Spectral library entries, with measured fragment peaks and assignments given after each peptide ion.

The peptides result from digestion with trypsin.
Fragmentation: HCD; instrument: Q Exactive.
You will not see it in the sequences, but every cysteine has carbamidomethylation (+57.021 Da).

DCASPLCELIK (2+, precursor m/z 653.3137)
133.061 -> I=100
256.093 -> I=84
136.076 -> I=71
444.220 -> I=69
276.065 -> I=66 <b2>
120.081 -> I=64
185.056 -> I=62
175.119 -> I=50
872.490 -> I=48 <y7>
129.102 -> I=46 <y1-H2O>
230.129 -> I=40
147.113 -> I=39 <y1>
258.123 -> I=34
248.139 -> I=33
231.113 -> I=30
557.304 -> I=30
801.427 -> I=30
130.086 -> I=29 <y1-NH3>
1030.552 -> I=28 <y9>
347.102 -> I=28 <b3>
670.387 -> I=27
229.118 -> I=26
930.471 -> I=26
1029.540 -> I=25
101.071 -> I=23
613.301 -> I=23
187.144 -> I=22
959.523 -> I=22 <y8>
500.217 -> I=22
358.176 -> I=21
159.076 -> I=21
276.134 -> I=20
427.193 -> I=20
215.139 -> I=20
201.123 -> I=19
248.070 -> I=19 <a2>
487.217 -> I=18
159.091 -> I=17
110.071 -> I=17
403.163 -> I=17
143.118 -> I=16
102.055 -> I=15 <Imm-E>
643.832 -> I=14
371.174 -> I=14
259.038 -> I=13
130.065 -> I=13
171.113 -> I=13
260.197 -> I=13 <y2>
183.149 -> I=13
104.053 -> I=11
662.352 -> I=11 <y5>
243.134 -> I=11
290.080 -> I=11
436.749 -> I=10 <y7(2+)>
219.149 -> I=10
375.203 -> I=10
129.066 -> I=10
211.144 -> I=10
115.050 -> I=9
217.082 -> I=9
330.182 -> I=9
228.134 -> I=9
133.043 -> I=9 <Imm-C(cam)>
238.082 -> I=9
98.024 -> I=8
169.134 -> I=8
700.330 -> I=8
185.165 -> I=8
200.139 -> I=8
585.306 -> I=8
183.112 -> I=8
187.107 -> I=8
197.129 -> I=8
384.187 -> I=8
199.180 -> I=7
259.108 -> I=7
185.092 -> I=7
261.090 -> I=7
221.092 -> I=7
726.382 -> I=7
486.234 -> I=7
173.128 -> I=7
516.249 -> I=6
502.323 -> I=6 <y4>
280.165 -> I=6
234.054 -> I=6
249.160 -> I=6
212.103 -> I=6
260.139 -> I=6
235.107 -> I=6
242.012 -> I=6
261.156 -> I=6
245.076 -> I=6
217.135 -> I=6
373.281 -> I=6 <y3>
270.108 -> I=6
141.066 -> I=6
226.119 -> I=6
228.097 -> I=6
141.102 -> I=5
Posterior probability: 0.99

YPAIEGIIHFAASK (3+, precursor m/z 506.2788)
136.076 -> I=100 <Imm-Y>
120.081 -> I=56 <Imm-F>
129.102 -> I=33 <y1-H2O>
169.097 -> I=30 <int PA>
110.071 -> I=28 <Imm-H>
157.133 -> I=23 <int AI-CO>
147.113 -> I=22 <y1>
141.102 -> I=19 <int PA-CO>
130.086 -> I=17 <y1-NH3>
183.149 -> I=16
689.397 -> I=15
175.119 -> I=12
211.144 -> I=11
185.128 -> I=11 <int AI>
523.287 -> I=11 <y5>
451.922 -> I=10 <y13(3+)>
201.123 -> I=9
143.118 -> I=9 <int GI-CO>
159.076 -> I=9 <int AS>
233.128 -> I=9 <a2>
234.144 -> I=9 <y2>
119.049 -> I=9
660.337 -> I=8 <y6>
300.155 -> I=8 <int IEG>
187.071 -> I=8 <int EG>
261.123 -> I=8 <b2>
282.181 -> I=8 <int PAI>
420.992 -> I=7
147.044 -> I=7
131.082 -> I=7 <int AS-CO>
141.066 -> I=7 <int AS-H2O>
215.139 -> I=7 <int IE-CO>
294.181 -> I=7
376.218 -> I=6 <y4>
472.272 -> I=6 <y9(2+)>
943.533 -> I=6 <y9>
1072.574 -> I=6 <y10>
773.428 -> I=6 <y7>
419.995 -> I=6
536.793 -> I=6 <y10(2+)>
171.113 -> I=6 <int GI>
243.134 -> I=5 <int IE>
628.855 -> I=5 <y12(2+)>
305.181 -> I=5 <y3>
158.092 -> I=5
204.134 -> I=4
330.677 -> I=4 <y6(2+)>
130.065 -> I=4
159.091 -> I=4
593.332 -> I=4 <y11(2+)>
468.245 -> I=4 <int PAIEG>
216.134 -> I=4 <y2-H2O>
185.164 -> I=4
226.118 -> I=4
199.180 -> I=4
332.161 -> I=3 <b3>
234.122 -> I=3
186.087 -> I=3
418.994 -> I=3
581.331 -> I=3 <int PAIEGI>
219.113 -> I=3 <int FA>
441.249 -> I=3
231.113 -> I=3
166.086 -> I=3
183.113 -> I=3
197.128 -> I=3
371.191 -> I=3 <int AIEG>
416.240 -> I=3
285.134 -> I=3 <int HF>
413.239 -> I=3 <int IEGI>
186.124 -> I=3
213.160 -> I=3
553.334 -> I=3
604.311 -> I=3
173.128 -> I=3
169.133 -> I=3
251.150 -> I=3 <int IH>
345.202 -> I=3
283.143 -> I=3
387.219 -> I=3 <y7(2+)>
489.774 -> I=3
115.087 -> I=3
742.487 -> I=3
229.118 -> I=3
440.298 -> I=3
427.208 -> I=3 <int HFAA>
411.223 -> I=3 <int PAIE>
528.290 -> I=3 <y10-H2O(2+)+i>
741.484 -> I=3
187.107 -> I=3
311.139 -> I=3
245.077 -> I=3
187.144 -> I=2
228.134 -> I=2
254.150 -> I=2
260.197 -> I=2
296.196 -> I=2
199.107 -> I=2
202.107 -> I=2
527.786 -> I=2 <y10-H2O(2+)>
Posterior probability: 0.99

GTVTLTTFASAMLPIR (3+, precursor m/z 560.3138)
120.081 -> I=100 <Imm-F>
385.255 -> I=90 <y3>
629.379 -> I=74 <y5>
787.448 -> I=54 <y7>
498.339 -> I=51 <y4>
700.416 -> I=35 <y6>
187.144 -> I=35 <int TL-CO>
175.119 -> I=33 <y1>
858.486 -> I=32 <y8>
215.139 -> I=27 <int TL>
368.228 -> I=26 <y3-NH3>
187.107 -> I=26
136.076 -> I=22
159.076 -> I=21 <b2>
240.134 -> I=20 <b3-H2O>
359.192 -> I=19 <b4>
129.102 -> I=19
131.081 -> I=18 <a2>
183.149 -> I=16 <int LP-CO>
201.123 -> I=16 <int TV>
1005.551 -> I=15 <y9>
147.113 -> I=13
221.128 -> I=13 <int TF-CO>
185.092 -> I=13 <int TT-H2O>
130.086 -> I=12
130.065 -> I=12
173.128 -> I=12 <int TV-CO>
211.144 -> I=11 <int LP>
298.175 -> I=11 <int TLT-H2O>
141.066 -> I=11 <b2-H2O>
217.136 -> I=10 <int ML-CO>
341.181 -> I=9 <b4-H2O>
332.160 -> I=9
249.123 -> I=9 <int TF>
197.128 -> I=8 <int TL-H2O>
193.131 -> I=8 <y3(2+)>
219.113 -> I=7 <int FA>
159.091 -> I=7
288.134 -> I=7
233.165 -> I=7
183.113 -> I=7 <int TV-H2O>
688.460 -> I=7
245.131 -> I=7 <int ML>
656.360 -> I=7 <b7-H2O>
254.150 -> I=6
260.197 -> I=6
615.381 -> I=6
474.328 -> I=6
436.255 -> I=6
158.092 -> I=6 <y1-NH3>
203.102 -> I=6 <int TT>
203.085 -> I=6 <int AM>
454.265 -> I=6 <b5-H2O>
288.203 -> I=6 <y2>
271.176 -> I=6 <y2-NH3>
323.171 -> I=6
638.350 -> I=6
262.119 -> I=5
875.476 -> I=5
215.102 -> I=5
228.134 -> I=5
316.186 -> I=5 <int TLT>
185.129 -> I=5
355.199 -> I=5
212.103 -> I=3
157.133 -> I=3
1207.647 -> I=3 <y11>
337.188 -> I=3
175.108 -> I=3 <int TT-CO>
127.086 -> I=3
359.171 -> I=3
213.159 -> I=3
320.161 -> I=3 <int TFA>
381.213 -> I=3
232.140 -> I=3
389.181 -> I=3
143.118 -> I=3
174.055 -> I=3
243.133 -> I=3
200.139 -> I=3
242.113 -> I=3
840.474 -> I=3 <y8-H2O>
296.197 -> I=3
185.165 -> I=3
231.112 -> I=3 <int TF-H2O>
620.341 -> I=3
186.087 -> I=3
199.180 -> I=3
403.200 -> I=3 <int SAML>
172.071 -> I=3
401.216 -> I=3
747.383 -> I=3
201.087 -> I=3
191.118 -> I=3 <int FA-CO>
243.108 -> I=3
1107.605 -> I=3
769.437 -> I=2 <y7-H2O>
783.401 -> I=2
120.085 -> I=2
531.324 -> I=2
Posterior probability: 0.99

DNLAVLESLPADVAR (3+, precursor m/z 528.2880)
628.340 -> I=100 <y6>
314.674 -> I=47 <y6(2+)>
345.224 -> I=31 <y3>
230.077 -> I=30 <b2>
120.081 -> I=24
175.119 -> I=24 <y1>
531.288 -> I=23 <y5>
343.161 -> I=20 <b3>
414.198 -> I=18 <b4>
460.251 -> I=18 <y4>
284.124 -> I=14 <int PAD>
136.076 -> I=12
513.266 -> I=12 <b5>
828.456 -> I=10 <y8>
141.102 -> I=9 <int PA-CO>
129.102 -> I=9
237.123 -> I=8
312.155 -> I=8 <int LES-H2O>
397.170 -> I=8 <b4-NH3>
169.097 -> I=8 <int PA>
243.134 -> I=8 <int LE>
147.113 -> I=7
201.123 -> I=7 <int SL>
171.113 -> I=7 <int AV>
215.139 -> I=7 <int LE-CO>
185.165 -> I=7 <int VL-CO>
143.118 -> I=6 <int AV-CO>
496.240 -> I=6 <b5-NH3>
284.196 -> I=6 <int LAV>
197.128 -> I=5
130.086 -> I=5
957.498 -> I=5 <y9>
173.128 -> I=5 <int SL-CO>
185.055 -> I=5
213.050 -> I=5 <b2-NH3>
212.066 -> I=5 <b2-H2O>
369.177 -> I=5
185.128 -> I=5 <int LA>
213.160 -> I=5 <int VL>
298.139 -> I=4
187.144 -> I=4
611.315 -> I=4 <y6-NH3>
229.130 -> I=4 <y2-NH3>
355.198 -> I=4
157.134 -> I=4 <int LA-CO>
199.072 -> I=4
626.350 -> I=4 <b6>
383.192 -> I=4 <int PADV>
246.156 -> I=4 <y2>
571.395 -> I=4
199.181 -> I=4
202.082 -> I=4 <a2>
158.092 -> I=3 <y1-NH3>
288.203 -> I=3
330.166 -> I=3 <int LES>
579.302 -> I=3
458.309 -> I=3
228.135 -> I=3 <int NL>
130.065 -> I=3
185.092 -> I=3
355.125 -> I=3
322.187 -> I=3
691.389 -> I=3
300.155 -> I=3
609.325 -> I=3 <b6-NH3>
444.256 -> I=3
181.061 -> I=3
454.231 -> I=3 <int PADVA>
741.425 -> I=3 <y7>
485.271 -> I=3 <a5>
110.071 -> I=3
200.140 -> I=3 <int NL-CO>
159.092 -> I=3
468.247 -> I=3
167.082 -> I=3
229.118 -> I=3
487.249 -> I=3
482.262 -> I=2
299.172 -> I=2 <int NLA>
171.149 -> I=2
260.197 -> I=2
441.180 -> I=2
596.306 -> I=2
495.257 -> I=2 <b5-H2O>
342.202 -> I=2 <int VLE>
286.140 -> I=2 <int ADV>
353.218 -> I=2
193.097 -> I=2
704.358 -> I=2
605.246 -> I=2
508.267 -> I=2
416.260 -> I=2
195.040 -> I=1
239.175 -> I=1
183.113 -> I=1 <int SL-H2O>
411.223 -> I=1
755.394 -> I=1 <b7>
129.066 -> I=1
116.071 -> I=1
440.215 -> I=1
Posterior probability: 0.99

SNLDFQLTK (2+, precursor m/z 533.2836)
202.082 -> I=100 <b2>
120.081 -> I=88 <Imm-F>
86.097 -> I=83 <Imm-L/I>
147.113 -> I=37 <y1>
157.061 -> I=31
270.145 -> I=28
129.102 -> I=28 <y1-H2O>
248.160 -> I=27 <y2>
185.056 -> I=25 <b2-NH3>
136.076 -> I=23
636.371 -> I=22 <y5>
115.050 -> I=22
84.081 -> I=21 <Imm-K-NH3>
361.244 -> I=21 <y3>
276.134 -> I=20 <int FQ>
130.086 -> I=19 <y1-NH3>
751.398 -> I=18 <y6>
110.072 -> I=18
159.113 -> I=17
101.071 -> I=13 <Imm-Q>
84.045 -> I=13 <Imm-Q-NH3>
173.129 -> I=12
201.123 -> I=11 <int LD-CO>
864.483 -> I=11 <y7>
391.160 -> I=11 <int DFQ>
200.139 -> I=10 <int NL-CO>
174.087 -> I=10 <a2>
87.056 -> I=9 <Imm-N>
167.045 -> I=9
215.139 -> I=9 <int LT>
235.108 -> I=8 <int DF-CO>
183.113 -> I=7
175.119 -> I=7
165.102 -> I=7
298.139 -> I=7 <b3-NH3>
88.040 -> I=6 <Imm-D>
217.097 -> I=6
143.118 -> I=6
187.144 -> I=6 <int LT-CO>
341.181 -> I=6
229.119 -> I=6 <int LD>
504.244 -> I=6 <int LDFQ>
187.107 -> I=6
413.166 -> I=6 <b4-NH3>
472.275 -> I=5 <y4-NH3>
251.150 -> I=5
489.303 -> I=5 <y4>
230.150 -> I=5 <y2-H2O>
263.103 -> I=5 <int DF>
74.061 -> I=5 <Imm-T>
315.167 -> I=4 <b3>
104.053 -> I=4
186.124 -> I=4
460.247 -> I=4
102.055 -> I=4
185.129 -> I=4
159.092 -> I=4
260.197 -> I=4
296.160 -> I=4
372.224 -> I=4
223.155 -> I=4
242.150 -> I=4 <int QL>
245.092 -> I=4
228.135 -> I=4 <int NL>
262.118 -> I=4
280.129 -> I=4
130.065 -> I=3
471.292 -> I=3 <y4-H2O>
389.217 -> I=3 <int FQL>
246.181 -> I=3
113.071 -> I=3
367.161 -> I=3
197.129 -> I=3 <int LT-H2O>
157.133 -> I=3
105.066 -> I=3
204.134 -> I=3
343.234 -> I=3 <y3-H2O>
91.968 -> I=3
376.187 -> I=3 <int LDF>
722.348 -> I=2
91.971 -> I=2
232.141 -> I=2
129.066 -> I=2
252.134 -> I=2
199.180 -> I=2
297.155 -> I=2 <b3-H2O>
288.155 -> I=2
472.740 -> I=2
319.161 -> I=2
171.113 -> I=2
155.118 -> I=2
326.170 -> I=2
185.165 -> I=2
158.092 -> I=2
815.484 -> I=2
171.076 -> I=2
199.071 -> I=2
492.294 -> I=2
184.072 -> I=2 <b2-H2O>
175.086 -> I=2
Posterior probability: 0.99

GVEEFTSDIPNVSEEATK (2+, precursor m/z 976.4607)
974.478 -> I=100 <y9>
664.314 -> I=23 <y6>
259.092 -> I=21 <int EE>
157.097 -> I=21 <b2>
1289.621 -> I=21 <y12>
1390.671 -> I=18 <y13>
286.139 -> I=16 <b3>
1087.563 -> I=14 <y10>
212.103 -> I=14 <int PN>
136.076 -> I=12
311.171 -> I=11 <int PNV>
415.181 -> I=10 <b4>
1202.590 -> I=10 <y11>
448.240 -> I=10 <y4>
881.441 -> I=10
241.082 -> I=9 <int EE-H2O>
249.123 -> I=8 <int FT>
406.161 -> I=7 <int EEF>
231.115 -> I=7 <int FT-H2O>
147.113 -> I=7 <y1>
319.197 -> I=7 <y3>
956.466 -> I=7 <y9-H2O>
577.283 -> I=7 <y5>
1537.731 -> I=7 <y14>
248.160 -> I=6 <y2>
534.256 -> I=6 <a5>
360.155 -> I=6
175.119 -> I=6
656.288 -> I=6 <int PNVSEE>
388.150 -> I=6 <int EEF-H2O>
727.321 -> I=5
203.121 -> I=5
451.181 -> I=5 <int FTSD>
763.383 -> I=5 <y7>
562.251 -> I=5 <b5>
489.197 -> I=5
994.524 -> I=5
877.429 -> I=5 <y8>
229.118 -> I=4 <int VE>
277.118 -> I=4 <int EF>
388.186 -> I=4
304.113 -> I=4 <int TSD>
259.144 -> I=4
828.373 -> I=4
517.225 -> I=4
369.176 -> I=4
155.118 -> I=4
1358.597 -> I=4
221.128 -> I=3 <int FT-CO>
527.246 -> I=3 <int PNVSE>
509.236 -> I=3
265.118 -> I=3
645.289 -> I=3 <b6-H2O>
259.107 -> I=3 <int EF-H2O>
217.081 -> I=3 <int SE>
471.183 -> I=3
398.204 -> I=3 <int PNVS>
663.299 -> I=3 <b6>
342.145 -> I=3
258.145 -> I=3 <a3>
477.216 -> I=3
1142.523 -> I=3
283.176 -> I=3
433.171 -> I=3
286.103 -> I=3 <int TSD-H2O>
824.421 -> I=3
231.149 -> I=3
258.108 -> I=3
1243.569 -> I=3
201.123 -> I=3 <int VE-CO>
810.362 -> I=3
231.097 -> I=3 <int EE-CO>
516.243 -> I=3
159.091 -> I=3
960.432 -> I=3 <b9-H2O>
358.161 -> I=3 <int VEE>
387.186 -> I=3 <a4>
847.348 -> I=3 <b8-H2O>
247.108 -> I=3
1093.593 -> I=3
230.150 -> I=3 <y2-H2O>
445.173 -> I=2
189.087 -> I=2 <int TS>
288.203 -> I=2
430.229 -> I=2 <y4-H2O>
623.339 -> I=2
433.208 -> I=2
1372.657 -> I=2 <y13-H2O>
355.161 -> I=2
655.357 -> I=2
559.271 -> I=2 <y5-H2O>
213.087 -> I=2
380.192 -> I=2
186.124 -> I=2
709.266 -> I=2
197.128 -> I=2
628.295 -> I=2
580.225 -> I=2
732.318 -> I=2 <b7-H2O>
185.128 -> I=2
Posterior probability: 0.99